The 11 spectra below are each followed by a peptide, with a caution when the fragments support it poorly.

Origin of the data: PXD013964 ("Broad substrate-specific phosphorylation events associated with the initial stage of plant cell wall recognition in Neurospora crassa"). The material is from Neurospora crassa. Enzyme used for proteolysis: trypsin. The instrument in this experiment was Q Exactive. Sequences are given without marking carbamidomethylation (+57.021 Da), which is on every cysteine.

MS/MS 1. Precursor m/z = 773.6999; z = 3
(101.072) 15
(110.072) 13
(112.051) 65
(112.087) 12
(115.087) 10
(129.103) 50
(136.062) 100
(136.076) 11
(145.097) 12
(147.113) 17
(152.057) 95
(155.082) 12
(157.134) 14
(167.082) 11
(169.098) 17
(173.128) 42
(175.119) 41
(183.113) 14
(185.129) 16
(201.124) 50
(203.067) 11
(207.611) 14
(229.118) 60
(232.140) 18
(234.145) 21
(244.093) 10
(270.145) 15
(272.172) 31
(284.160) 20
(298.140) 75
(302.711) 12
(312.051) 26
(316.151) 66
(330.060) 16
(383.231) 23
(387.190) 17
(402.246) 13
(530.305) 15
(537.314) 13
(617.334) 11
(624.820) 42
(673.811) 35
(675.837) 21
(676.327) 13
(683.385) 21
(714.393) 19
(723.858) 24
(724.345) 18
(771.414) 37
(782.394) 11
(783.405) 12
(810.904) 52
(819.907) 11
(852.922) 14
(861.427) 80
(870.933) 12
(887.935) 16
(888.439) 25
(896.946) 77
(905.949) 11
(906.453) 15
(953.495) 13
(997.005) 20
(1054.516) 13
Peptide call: LDSLATGGRPGS[+79.9663]NGGQGPSGAGIGR - very likely, 95%; LDSLAT[+79.9663]GGRPGSNGGQGPSGAGIGR - long shot, 5%
The peaks do not settle the modification site.
Chemical formula: C90H152N33O37P
Calculated monoisotopic mass: 2318.0765 Da
Bonds covered: 9 of 24
Precursor neutral mass: 2318.078 Da
Fragment matches (first sequence): 175.119 y1, 232.140 y2, 402.246 y4, 530.305 y6, 617.334 y7, 714.393 y8, 771.414 y9, 229.118 b2, 316.151 b3, 675.837 y16-H3PO4²⁺, 782.394 y18-H3PO4²⁺, 810.904 y19-H3PO4²⁺, 861.427 y20-H3PO4²⁺, 896.946 y21-H3PO4²⁺, 953.495 y22-H3PO4²⁺, 997.005 y23-H3PO4²⁺, 1054.516 y24-H3PO4²⁺, 298.140 b3-H2O, 201.124 a2, 155.082 internal-PG, 157.134 internal-LA-CO, 185.129 internal-LA, 203.067 internal-DS, 387.190 internal-DSLA, 101.072 immonium Q, 112.087 immonium R-NH3

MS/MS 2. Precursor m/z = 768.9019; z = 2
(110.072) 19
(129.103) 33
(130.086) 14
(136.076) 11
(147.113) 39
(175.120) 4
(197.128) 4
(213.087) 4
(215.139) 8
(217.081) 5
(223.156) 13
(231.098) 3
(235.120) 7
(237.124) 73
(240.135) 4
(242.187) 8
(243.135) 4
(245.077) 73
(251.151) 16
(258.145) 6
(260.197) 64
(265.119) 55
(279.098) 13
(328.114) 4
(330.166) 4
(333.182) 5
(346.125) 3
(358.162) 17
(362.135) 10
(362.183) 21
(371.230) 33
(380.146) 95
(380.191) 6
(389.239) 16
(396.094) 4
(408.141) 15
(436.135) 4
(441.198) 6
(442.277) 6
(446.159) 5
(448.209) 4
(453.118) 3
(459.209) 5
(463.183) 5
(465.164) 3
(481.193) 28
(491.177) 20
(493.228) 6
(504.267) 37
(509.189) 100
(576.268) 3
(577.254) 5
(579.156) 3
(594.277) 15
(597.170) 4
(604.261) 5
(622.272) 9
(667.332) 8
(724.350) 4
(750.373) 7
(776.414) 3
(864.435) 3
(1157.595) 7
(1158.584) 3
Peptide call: HLEPHFSADKVEK - very likely, 90%
Chemical formula: C69H105N19O21
Calculated monoisotopic mass: 1535.7732 Da
Bonds covered: 4 of 12
Precursor neutral mass: 1535.789 Da
Fragment matches: 147.113 y1, 776.414 y7, 1157.595 y10, 251.151 b2, 380.191 b3, 129.103 y1-H2O, 130.086 y1-NH3, 258.145 y2-H2O, 362.183 b3-H2O, 223.156 a2, 110.072 immonium H

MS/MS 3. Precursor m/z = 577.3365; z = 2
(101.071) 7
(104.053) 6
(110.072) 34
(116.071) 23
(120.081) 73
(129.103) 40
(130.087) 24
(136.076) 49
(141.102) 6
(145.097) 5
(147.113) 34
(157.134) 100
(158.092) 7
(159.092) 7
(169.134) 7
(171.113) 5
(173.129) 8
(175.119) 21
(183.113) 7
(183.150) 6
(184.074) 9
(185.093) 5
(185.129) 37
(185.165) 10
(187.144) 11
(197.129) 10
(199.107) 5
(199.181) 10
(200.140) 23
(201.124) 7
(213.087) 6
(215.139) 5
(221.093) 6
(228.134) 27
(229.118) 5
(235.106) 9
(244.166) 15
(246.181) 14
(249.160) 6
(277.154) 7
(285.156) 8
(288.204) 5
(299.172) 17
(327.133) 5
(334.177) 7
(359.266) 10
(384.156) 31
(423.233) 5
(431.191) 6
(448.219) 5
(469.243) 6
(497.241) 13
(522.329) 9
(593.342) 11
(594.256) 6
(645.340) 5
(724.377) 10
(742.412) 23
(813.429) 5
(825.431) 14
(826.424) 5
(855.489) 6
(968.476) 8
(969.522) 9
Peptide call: ALNLGYYLVK - near certain, 99%
Chemical formula: C56H88N12O14
Calculated monoisotopic mass: 1152.6543 Da
Bonds covered: 7 of 9
Precursor neutral mass: 1152.658 Da
Fragment matches: 147.113 y1, 246.181 y2, 359.266 y3, 522.329 y4, 742.412 y6, 855.489 y7, 185.129 b2, 299.172 b3, 129.103 y1-H2O, 130.087 y1-NH3, 157.134 a2, 285.156 internal-NLG, 334.177 internal-LGY, 384.156 internal-GYY, 448.219 internal-NLGY, 497.241 internal-LGYY, 136.076 immonium Y

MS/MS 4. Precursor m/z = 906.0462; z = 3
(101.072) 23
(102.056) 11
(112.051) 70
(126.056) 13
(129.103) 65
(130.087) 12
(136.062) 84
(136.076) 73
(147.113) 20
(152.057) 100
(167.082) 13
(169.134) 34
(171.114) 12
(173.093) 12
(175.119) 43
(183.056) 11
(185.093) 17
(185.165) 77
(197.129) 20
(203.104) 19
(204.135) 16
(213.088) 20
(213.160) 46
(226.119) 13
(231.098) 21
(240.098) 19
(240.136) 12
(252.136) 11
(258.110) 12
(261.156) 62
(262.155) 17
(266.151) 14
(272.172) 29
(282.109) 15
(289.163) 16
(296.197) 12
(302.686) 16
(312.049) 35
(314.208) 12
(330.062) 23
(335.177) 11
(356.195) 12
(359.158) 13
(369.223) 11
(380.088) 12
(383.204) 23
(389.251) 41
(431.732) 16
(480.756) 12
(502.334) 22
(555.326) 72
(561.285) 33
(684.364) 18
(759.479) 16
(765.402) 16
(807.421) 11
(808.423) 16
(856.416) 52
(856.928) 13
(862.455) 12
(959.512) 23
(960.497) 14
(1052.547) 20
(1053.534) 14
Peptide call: VLTEQEGDGDGDGDGDS[+79.9663]DDGSIIKGGK - very likely, 85%; another sequence or form - long shot, 15%
Chemical formula: C104H167N30O53P
Calculated monoisotopic mass: 2715.1032 Da
Bonds covered: 8 of 26
Precursor neutral mass: 2715.117 Da
Fragment matches: 147.113 y1, 204.135 y2, 261.156 y3, 389.251 y4, 502.334 y5, 759.479 y8, 213.160 b2, 314.208 b3, 129.103 y1-H2O, 130.087 y1-NH3, 296.197 b3-H2O, 185.165 a2, 359.158 internal-TEQ, 101.072 immonium Q, 102.056 immonium E

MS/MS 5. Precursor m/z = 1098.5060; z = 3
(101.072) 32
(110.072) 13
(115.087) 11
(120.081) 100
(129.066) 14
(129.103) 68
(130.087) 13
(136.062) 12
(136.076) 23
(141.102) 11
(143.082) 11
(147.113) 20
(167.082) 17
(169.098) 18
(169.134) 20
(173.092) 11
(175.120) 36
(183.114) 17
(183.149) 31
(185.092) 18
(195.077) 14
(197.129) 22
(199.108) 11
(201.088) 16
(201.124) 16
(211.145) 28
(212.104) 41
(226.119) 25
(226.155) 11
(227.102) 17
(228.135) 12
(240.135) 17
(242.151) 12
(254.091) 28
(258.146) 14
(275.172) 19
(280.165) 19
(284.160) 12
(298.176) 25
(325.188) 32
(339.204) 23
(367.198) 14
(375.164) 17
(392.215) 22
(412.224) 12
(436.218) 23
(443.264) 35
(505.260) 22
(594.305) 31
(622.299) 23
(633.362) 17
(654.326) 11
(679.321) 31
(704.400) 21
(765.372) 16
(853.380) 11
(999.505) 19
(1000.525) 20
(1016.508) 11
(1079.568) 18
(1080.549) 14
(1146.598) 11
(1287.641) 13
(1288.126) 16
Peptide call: [-17.0265]-QAALS[+79.9663]WGATEGQAELKDEQAAEEIAKTEQK - very likely, 90%
Chemical formula: C137H218N37O55P
Calculated monoisotopic mass: 3292.5137 Da
Bonds covered: 8 of 29
Precursor neutral mass: 3292.496 Da
Fragment matches: 147.113 y1, 275.172 y2, 505.260 y4, 633.362 y5, 704.400 y6, 1146.598 y10, 1287.641 y24²⁺, 367.198 b4, 129.103 y1-H2O, 130.087 y1-NH3, 258.146 y2-NH3, 436.218 b5-H3PO4, 622.299 b6-H3PO4, 679.321 b7-H3PO4, 226.119 a3, 339.204 a4, 101.072 immonium Q

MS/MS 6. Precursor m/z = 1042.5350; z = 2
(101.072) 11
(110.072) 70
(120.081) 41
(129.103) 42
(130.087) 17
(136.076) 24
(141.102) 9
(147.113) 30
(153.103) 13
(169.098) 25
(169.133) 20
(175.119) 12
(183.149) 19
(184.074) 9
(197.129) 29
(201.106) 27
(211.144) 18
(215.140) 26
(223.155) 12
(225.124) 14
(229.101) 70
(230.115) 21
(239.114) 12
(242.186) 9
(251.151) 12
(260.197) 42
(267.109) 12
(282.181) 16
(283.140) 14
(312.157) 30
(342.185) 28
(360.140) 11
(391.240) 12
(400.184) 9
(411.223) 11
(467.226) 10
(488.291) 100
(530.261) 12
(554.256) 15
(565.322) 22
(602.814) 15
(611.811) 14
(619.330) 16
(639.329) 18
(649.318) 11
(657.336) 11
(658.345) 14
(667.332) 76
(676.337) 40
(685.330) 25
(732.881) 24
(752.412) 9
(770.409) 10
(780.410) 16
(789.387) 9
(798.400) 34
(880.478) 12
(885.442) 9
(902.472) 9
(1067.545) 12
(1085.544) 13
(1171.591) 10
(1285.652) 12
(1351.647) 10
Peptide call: EIGFTHISLSHELMPMIK as its M+1 isotope - very likely, 90%
Chemical formula: C94H151N23O26S2
Calculated monoisotopic mass: 2082.0642 Da
Bonds covered: 11 of 17
Precursor neutral mass: 2083.055 Da (M+1 peak)
Fragment matches: 147.113 y1, 260.197 y2, 391.240 y3, 488.291 y4, 619.330 y5, 1285.652 y11, 685.330 b6, 798.400 b7, 885.442 b8, 1085.544 b10, 611.811 b11²⁺, 1351.647 b12, 676.337 b12²⁺, 732.881 b13²⁺, 129.103 y1-H2O, 130.087 y1-NH3, 242.186 y2-H2O, 225.124 b2-H2O, 530.261 b5-H2O, 667.332 b6-H2O, 780.410 b7-H2O, 1067.545 b10-H2O, 602.814 b11-H2O²⁺, 789.387 b14-H2O²⁺, 215.140 a2, 657.336 a6, 201.106 internal-MP-CO, 223.155 internal-HI-CO, 229.101 internal-MP, 239.114 internal-TH, 251.151 internal-HI, 267.109 internal-HE, 342.185 internal-LMP, 360.140 internal-MPM, 467.226 internal-LSHE, 110.072 immonium H, 120.081 immonium F, 658.345 a6 iso1

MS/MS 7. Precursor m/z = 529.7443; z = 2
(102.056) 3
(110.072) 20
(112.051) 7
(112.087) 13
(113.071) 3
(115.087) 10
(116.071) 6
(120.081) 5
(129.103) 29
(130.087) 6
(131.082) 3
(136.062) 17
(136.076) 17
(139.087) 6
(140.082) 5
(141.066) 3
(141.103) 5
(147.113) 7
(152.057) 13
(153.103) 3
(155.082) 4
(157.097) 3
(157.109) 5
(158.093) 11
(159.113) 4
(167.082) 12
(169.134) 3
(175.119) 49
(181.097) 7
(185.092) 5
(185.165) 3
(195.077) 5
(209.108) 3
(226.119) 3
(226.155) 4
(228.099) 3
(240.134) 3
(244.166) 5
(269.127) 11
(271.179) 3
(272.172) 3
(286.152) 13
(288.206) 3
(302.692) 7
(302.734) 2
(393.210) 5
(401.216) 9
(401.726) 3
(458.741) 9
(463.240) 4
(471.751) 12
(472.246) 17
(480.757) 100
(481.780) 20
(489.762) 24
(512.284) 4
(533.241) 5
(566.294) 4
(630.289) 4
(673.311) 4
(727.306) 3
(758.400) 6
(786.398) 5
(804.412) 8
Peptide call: RT[+79.9663]GSMGTLR - toss-up, 55%; RTGSMGT[+79.9663]LR - long shot, 25%; RTGS[+79.9663]MGTLR - long shot, 10%
The peaks do not settle the modification site.
Precursor neutral mass: 1057.474 Da
Fragment matches (first sequence): 175.119 y1, 288.206 y2, 157.109 y1-H2O, 158.093 y1-NH3, 271.179 y2-NH3, 804.412 y8-H3PO4, 673.311 b7-H3PO4, 786.398 b8-H3PO4, 480.757 precursor-H3PO4²⁺, 112.087 immonium R-NH3

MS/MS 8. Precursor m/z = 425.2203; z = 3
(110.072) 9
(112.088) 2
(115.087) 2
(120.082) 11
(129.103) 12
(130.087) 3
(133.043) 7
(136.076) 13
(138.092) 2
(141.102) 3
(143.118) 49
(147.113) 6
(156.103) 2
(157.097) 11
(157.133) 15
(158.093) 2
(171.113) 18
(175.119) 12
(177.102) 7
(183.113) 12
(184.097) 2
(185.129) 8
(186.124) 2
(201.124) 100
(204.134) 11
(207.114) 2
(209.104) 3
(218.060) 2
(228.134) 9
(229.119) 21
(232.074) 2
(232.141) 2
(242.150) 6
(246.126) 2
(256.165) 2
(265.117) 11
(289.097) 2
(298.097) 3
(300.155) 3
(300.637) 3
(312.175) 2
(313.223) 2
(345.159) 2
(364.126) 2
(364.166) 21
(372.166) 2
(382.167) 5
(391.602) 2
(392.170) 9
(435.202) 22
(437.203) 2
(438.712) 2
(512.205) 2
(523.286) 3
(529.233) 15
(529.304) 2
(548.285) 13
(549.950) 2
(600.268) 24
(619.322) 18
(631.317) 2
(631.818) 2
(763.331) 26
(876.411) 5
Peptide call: AVVGAIYAHCGR - near certain, 99%
Chemical formula: C55H88N18O15S
Calculated monoisotopic mass: 1272.6397 Da
Bonds covered: 8 of 11
Precursor neutral mass: 1272.639 Da
Fragment matches: 175.119 y1, 232.141 y2, 392.170 y3, 529.233 y4, 265.117 y4²⁺, 600.268 y5, 300.637 y5²⁺, 763.331 y6, 382.167 y6²⁺, 876.411 y7, 438.712 y7²⁺, 171.113 b2, 158.093 y1-NH3, 512.205 y4-NH3, 143.118 a2, 228.134 internal-VGA, 242.150 internal-GAI, 256.165 internal-VVG, 372.166 internal-YAH, 110.072 immonium H, 112.088 immonium R-NH3, 133.043 immonium C(cam), 136.076 immonium Y

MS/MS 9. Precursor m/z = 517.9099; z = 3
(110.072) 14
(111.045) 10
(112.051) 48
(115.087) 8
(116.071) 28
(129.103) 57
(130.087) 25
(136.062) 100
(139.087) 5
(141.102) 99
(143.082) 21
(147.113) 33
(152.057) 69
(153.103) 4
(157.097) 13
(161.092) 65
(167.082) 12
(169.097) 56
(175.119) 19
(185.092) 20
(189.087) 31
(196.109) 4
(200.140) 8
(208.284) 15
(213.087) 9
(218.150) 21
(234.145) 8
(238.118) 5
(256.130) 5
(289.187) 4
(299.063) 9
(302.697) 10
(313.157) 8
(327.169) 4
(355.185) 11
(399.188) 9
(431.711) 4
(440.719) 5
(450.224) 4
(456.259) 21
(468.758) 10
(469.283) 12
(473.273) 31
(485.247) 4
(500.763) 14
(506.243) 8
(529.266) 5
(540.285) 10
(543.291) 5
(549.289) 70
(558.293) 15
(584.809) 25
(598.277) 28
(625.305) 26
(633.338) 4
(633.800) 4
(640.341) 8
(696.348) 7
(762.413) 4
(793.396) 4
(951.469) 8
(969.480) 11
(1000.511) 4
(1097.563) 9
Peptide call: TSPAPSSGRAS[+79.9663]PSAAK - likely, 80%; TSPAPSS[+79.9663]GRASPSAAK - long shot, 10%; TSPAPS[+79.9663]SGRASPSAAK - long shot, 10%
The peaks do not settle the modification site.
Precursor neutral mass: 1550.708 Da
Fragment matches (first sequence): 147.113 y1, 218.150 y2, 289.187 y3, 473.273 y5, 598.277 y12²⁺, 633.800 y13²⁺, 189.087 b2, 129.103 y1-H2O, 130.087 y1-NH3, 200.140 y2-H2O, 1000.511 y11-H3PO4, 500.763 y11-H3PO4²⁺, 1097.563 y12-H3PO4, 549.289 y12-H3PO4²⁺, 584.809 y13-H3PO4²⁺, 633.338 y14-H3PO4²⁺, 161.092 a2, 485.247 precursor-H3PO4³⁺, 238.118 internal-SPA-H2O, 256.130 internal-SPA, 327.169 internal-PSAA

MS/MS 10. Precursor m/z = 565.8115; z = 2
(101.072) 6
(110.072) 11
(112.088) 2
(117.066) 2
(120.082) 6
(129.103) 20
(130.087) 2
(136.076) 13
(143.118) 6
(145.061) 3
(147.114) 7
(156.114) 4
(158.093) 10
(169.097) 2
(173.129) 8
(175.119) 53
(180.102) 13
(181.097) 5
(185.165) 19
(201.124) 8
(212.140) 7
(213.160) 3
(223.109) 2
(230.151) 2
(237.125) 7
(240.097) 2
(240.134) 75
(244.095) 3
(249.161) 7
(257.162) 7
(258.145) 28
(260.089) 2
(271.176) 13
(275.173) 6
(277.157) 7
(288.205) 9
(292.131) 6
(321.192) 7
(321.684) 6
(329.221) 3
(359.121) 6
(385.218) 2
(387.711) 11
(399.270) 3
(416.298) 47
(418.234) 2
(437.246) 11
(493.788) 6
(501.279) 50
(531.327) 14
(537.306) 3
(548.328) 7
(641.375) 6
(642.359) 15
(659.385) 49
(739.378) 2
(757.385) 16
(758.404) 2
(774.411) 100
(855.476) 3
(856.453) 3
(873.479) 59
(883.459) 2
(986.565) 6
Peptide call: GSLVDQDKLR - near certain, 99%
Chemical formula: C47H83N15O17
Calculated monoisotopic mass: 1129.6091 Da
Bonds covered: 9 of 9
Precursor neutral mass: 1129.608 Da
Fragment matches: 175.119 y1, 288.205 y2, 416.298 y3, 531.327 y4, 659.385 y5, 774.411 y6, 387.711 y6²⁺, 873.479 y7, 437.246 y7²⁺, 986.565 y8, 493.788 y8²⁺, 537.306 y9²⁺, 145.061 b2, 258.145 b3, 158.093 y1-NH3, 271.176 y2-NH3, 399.270 y3-NH3, 641.375 y5-H2O, 642.359 y5-NH3, 321.192 y5-H2O²⁺, 321.684 y5-NH3²⁺, 757.385 y6-NH3, 855.476 y7-H2O, 856.453 y7-NH3, 240.134 b3-H2O, 117.066 a2, 230.151 a3, 173.129 internal-SL-CO, 185.165 internal-LV-CO, 201.124 internal-SL, 213.160 internal-LV, 244.095 internal-DQ, 359.121 internal-DQD, 101.072 immonium Q, 112.088 immonium R-NH3

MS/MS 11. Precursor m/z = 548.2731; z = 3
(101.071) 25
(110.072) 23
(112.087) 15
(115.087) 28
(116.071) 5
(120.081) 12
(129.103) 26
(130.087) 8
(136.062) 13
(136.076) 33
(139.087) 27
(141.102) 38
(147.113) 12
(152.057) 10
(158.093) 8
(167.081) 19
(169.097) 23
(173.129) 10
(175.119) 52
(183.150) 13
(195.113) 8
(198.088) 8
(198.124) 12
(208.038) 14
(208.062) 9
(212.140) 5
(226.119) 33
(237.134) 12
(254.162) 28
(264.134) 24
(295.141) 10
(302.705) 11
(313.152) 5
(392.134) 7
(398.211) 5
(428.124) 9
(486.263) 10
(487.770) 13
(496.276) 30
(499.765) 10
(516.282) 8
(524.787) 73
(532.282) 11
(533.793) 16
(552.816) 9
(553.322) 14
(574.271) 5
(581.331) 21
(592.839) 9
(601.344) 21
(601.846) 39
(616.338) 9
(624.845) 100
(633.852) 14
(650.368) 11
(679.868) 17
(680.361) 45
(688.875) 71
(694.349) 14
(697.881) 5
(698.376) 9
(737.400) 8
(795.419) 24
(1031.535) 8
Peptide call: APQSIPRPPS[+79.9663]AQASR - very likely, 95%; APQSIPRPPSAQAS[+79.9663]R - long shot, 5%
The peaks do not settle the modification site.
Chemical formula: C66H112N23O24P
Calculated monoisotopic mass: 1641.7988 Da
Bonds covered: 3 of 14
Precursor neutral mass: 1641.797 Da
Fragment matches (first sequence): 175.119 y1, 532.282 y5, 169.097 b2, 158.093 y1-NH3, 795.419 y8-H3PO4, 398.211 y8-H3PO4²⁺, 524.787 y10-H3PO4²⁺, 581.331 y11-H3PO4²⁺, 624.845 y12-H3PO4²⁺, 688.875 y13-H3PO4²⁺, 737.400 y14-H3PO4²⁺, 141.102 a2, 295.141 internal-PQS-H2O, 313.152 internal-PQS, 101.071 immonium Q, 112.087 immonium R-NH3